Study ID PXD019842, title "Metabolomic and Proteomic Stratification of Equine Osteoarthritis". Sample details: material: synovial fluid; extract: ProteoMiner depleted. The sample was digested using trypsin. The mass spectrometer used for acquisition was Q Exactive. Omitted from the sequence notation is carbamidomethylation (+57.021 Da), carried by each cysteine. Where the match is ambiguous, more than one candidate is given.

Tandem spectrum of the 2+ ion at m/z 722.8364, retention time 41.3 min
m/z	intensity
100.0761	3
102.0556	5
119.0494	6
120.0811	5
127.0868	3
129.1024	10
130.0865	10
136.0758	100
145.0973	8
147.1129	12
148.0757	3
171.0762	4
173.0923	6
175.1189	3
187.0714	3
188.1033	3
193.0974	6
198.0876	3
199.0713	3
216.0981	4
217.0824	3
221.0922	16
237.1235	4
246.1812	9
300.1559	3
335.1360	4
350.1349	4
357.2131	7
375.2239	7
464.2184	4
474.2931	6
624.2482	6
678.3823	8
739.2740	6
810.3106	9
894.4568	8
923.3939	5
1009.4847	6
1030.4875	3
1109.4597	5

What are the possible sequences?
YGNTDSEGFVEVK
Assignment confidence: 0.99

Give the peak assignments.
imm. E 102.0556; imm. F 120.0811; y1-H2O 129.1024; y1-NH3 130.0865; imm. Y 136.0758; y1 147.1129; int(EG) 187.0714; int(NT-CO) 188.1033; a2 193.0974; int(NT-H2O) 198.0876; int(TD-H2O) 199.0713; int(NT) 216.0981; int(TD) 217.0824; b2 221.0922; y2 246.1812; b3 335.1360; y3-H2O 357.2131; y3 375.2239; y4 474.2931; y6 678.3823; y8 894.4568; y9 1009.4847

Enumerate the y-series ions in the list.
y1, y2, y3, y4, y6, y8 and y9.

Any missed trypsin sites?
Missed sites: 0.

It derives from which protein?
Complement factor I (CFI, A0A9L0RE17), residues 178 to 190.